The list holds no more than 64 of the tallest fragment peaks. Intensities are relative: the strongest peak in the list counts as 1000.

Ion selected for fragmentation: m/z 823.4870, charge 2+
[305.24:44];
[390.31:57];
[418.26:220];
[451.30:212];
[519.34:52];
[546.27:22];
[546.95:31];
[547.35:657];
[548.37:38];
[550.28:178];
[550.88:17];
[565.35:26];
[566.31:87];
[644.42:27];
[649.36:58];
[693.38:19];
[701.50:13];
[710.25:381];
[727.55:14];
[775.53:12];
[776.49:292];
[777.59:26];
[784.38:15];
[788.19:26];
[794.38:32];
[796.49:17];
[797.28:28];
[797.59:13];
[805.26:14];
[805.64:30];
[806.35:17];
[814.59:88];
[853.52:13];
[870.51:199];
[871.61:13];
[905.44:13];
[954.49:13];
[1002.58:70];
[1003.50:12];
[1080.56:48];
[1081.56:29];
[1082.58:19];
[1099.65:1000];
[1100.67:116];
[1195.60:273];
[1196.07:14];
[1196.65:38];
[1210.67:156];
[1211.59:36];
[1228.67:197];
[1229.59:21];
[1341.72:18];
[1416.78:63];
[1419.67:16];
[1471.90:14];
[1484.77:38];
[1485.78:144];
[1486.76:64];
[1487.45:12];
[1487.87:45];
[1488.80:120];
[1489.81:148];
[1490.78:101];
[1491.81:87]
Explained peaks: y7 = 1099.65; b2 = 547.35; y4 = 776.49; b8 = 1195.60; b1 = 418.26; y1 = 451.30; b5 = 870.51; y8 = 1228.67; y7^2+ = 550.28; y8-18 = 1210.67; y7 isotope = 1100.67; parent-18^2+ = 814.59; y2 = 566.31; y6 = 1002.58; a1 = 390.31; a2 = 519.34; b7 = 1080.56; b3 = 644.42; y4 isotope = 777.59; y8 isotope = 1229.59; b5 isotope = 871.61; y6 isotope = 1003.50
Potential peptides:
#1 [+304.2071]-IEPPEPIDK[+304.2071] (prob. 99%)
Matched intensity: 68% | Cleavages seen: 6 of 8 | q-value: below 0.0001 | Protein: Glutamine synthetase (KY5_2186, A0A291Q6Z0) | Residues: 387-395 | Taxon: Streptomyces formicae

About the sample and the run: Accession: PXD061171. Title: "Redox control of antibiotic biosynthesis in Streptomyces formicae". The material is from Streptomyces formicae. Experimental condition: material: whole-cell biomass; medium: SFM agar; time: 5 days growth. Proteolysis: trypsin. Instrument = Orbitrap Eclipse; fragmentation = CID. Low-resolution MS/MS; allow 0.5 m/z on fragment masses.